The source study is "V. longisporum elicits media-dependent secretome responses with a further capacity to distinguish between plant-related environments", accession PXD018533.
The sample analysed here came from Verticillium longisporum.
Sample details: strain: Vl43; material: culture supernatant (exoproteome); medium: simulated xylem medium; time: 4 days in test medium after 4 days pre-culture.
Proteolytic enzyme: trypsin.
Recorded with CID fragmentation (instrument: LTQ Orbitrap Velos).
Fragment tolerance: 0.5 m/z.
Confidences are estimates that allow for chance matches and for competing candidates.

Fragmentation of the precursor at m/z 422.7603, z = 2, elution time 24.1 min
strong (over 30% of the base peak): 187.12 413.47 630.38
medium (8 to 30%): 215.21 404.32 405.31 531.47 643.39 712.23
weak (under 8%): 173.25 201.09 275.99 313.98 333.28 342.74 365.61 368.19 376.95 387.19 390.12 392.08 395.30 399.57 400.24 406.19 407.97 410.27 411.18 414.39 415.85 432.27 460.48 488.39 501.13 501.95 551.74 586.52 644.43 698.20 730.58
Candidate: TLVVVGEK
Probability: 99%
Modified residues: none; Chemical formula: C38H69N9O12; Monoisotopic mass: 843.5066 Da; Precursor mass error: -0.6 ppm
Labelled peaks: a2 = 187.12, b2 = 215.21, y3 = 333.28, b4-H2O = 395.30, y4 = 432.27, y5 = 531.47, y6 = 630.38